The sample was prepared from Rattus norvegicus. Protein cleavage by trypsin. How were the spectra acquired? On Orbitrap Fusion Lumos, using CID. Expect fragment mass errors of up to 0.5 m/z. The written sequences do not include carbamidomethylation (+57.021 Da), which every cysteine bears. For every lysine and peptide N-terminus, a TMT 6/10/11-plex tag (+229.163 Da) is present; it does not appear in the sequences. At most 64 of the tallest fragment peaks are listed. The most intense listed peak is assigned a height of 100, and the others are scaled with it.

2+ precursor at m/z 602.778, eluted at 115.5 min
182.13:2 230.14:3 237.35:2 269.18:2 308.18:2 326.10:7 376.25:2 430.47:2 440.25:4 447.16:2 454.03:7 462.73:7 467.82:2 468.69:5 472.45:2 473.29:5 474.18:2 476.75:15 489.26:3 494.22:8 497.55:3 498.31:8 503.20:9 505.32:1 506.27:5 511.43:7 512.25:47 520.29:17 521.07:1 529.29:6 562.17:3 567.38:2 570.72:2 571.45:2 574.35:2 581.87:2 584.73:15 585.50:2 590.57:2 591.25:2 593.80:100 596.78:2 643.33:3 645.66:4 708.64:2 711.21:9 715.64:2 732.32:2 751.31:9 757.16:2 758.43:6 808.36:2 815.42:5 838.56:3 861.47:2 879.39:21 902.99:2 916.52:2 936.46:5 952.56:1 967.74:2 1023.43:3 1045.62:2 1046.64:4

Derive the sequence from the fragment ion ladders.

Precursor m/z = 602.778, charge = 2+, neutral mass = 1203.541 Da.

The y series is read from the C-terminus and starts from water plus a proton (19.018):
y2 269.18: +250.16 = a gap consistent with H + L/I, or S + Y
y3 326.10: +56.92 = G
y ion 711.21: +385.11 = a gap, left open
Delta (MH+ - last y): 493.34 = a gap consistent with T + Y, after taking off the terminal +229.16

b series, reading in from the N-terminus, initial value a proton (1.007):
b2 494.22: +493.21 = a gap consistent with T + Y, after taking off the terminal +229.16
b3 591.25: +97.03 = P
b4 751.31: +160.06 = C(+57.02)
b5 808.36: +57.05 = G
b6 879.39: +71.03 = A
b7 936.46: +57.07 = G
b8 1023.43: +86.97 = S
MH+ less water exceeds the last b ion by 163.11, corresponding to Y

Putting the steps together: [493.21]PCGAGSY. This is not a full sequence.

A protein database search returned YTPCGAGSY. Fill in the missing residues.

(tmt)-YT accounts for the 493.21 gap (calc. 493.274).
Peptide mass: 1203.543 Da (calculated).

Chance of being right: 99%
Matched peaks: 593.80: p-18^2, 879.39: b6, 751.31: b4, 711.21: y7, 494.22: b2, 326.10: y3, 936.46: b7, 1023.43: b8, 269.18: y2, 808.36: b5, 861.47: b6-18, 591.25: b3